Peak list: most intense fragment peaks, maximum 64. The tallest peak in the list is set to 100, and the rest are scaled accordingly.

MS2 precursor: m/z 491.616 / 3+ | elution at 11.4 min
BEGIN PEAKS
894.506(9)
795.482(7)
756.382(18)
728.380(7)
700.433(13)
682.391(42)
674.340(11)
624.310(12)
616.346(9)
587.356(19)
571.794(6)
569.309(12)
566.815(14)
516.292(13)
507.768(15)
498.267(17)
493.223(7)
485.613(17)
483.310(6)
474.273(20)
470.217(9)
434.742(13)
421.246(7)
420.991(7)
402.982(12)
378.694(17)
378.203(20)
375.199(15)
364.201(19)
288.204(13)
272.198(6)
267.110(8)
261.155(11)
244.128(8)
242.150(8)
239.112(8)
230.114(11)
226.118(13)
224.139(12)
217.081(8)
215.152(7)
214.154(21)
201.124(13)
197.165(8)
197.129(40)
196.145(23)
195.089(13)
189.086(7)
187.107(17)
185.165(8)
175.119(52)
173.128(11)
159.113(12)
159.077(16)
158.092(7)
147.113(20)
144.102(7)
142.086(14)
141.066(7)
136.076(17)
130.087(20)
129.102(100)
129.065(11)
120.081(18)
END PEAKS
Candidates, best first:
- QLVTHGHLLVNNK (0.99)
PTMs: none
Calculated monoisotopic mass: 1471.8259 Da
Bond coverage: 10 of 12
Precursor neutral mass: 1471.826 Da
Residues the ladder does not order: Q1-L2, G6-H7
Assignments: 147.11: y1 | 261.16: y2 | 375.20: y3 | 474.27: y4 | 587.36: y5 | 700.43: y6 | 894.51: y8 | 516.29: y9^2 | 566.82: y10^2 | 616.35: y11^2 | 242.15: b2 | 129.10: y1-18 | 130.09: y1-17 | 244.13: y2-17 | 224.14: b2-18 | 756.38: b7-17 | 378.20: b7-18^2 | 378.69: b7-17^2 | 434.74: b8-18^2 | 214.15: a2 | 485.61: p-18^3

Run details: The digesting enzyme was trypsin. MS instrument: Q Exactive HF | fragmentation: HCD.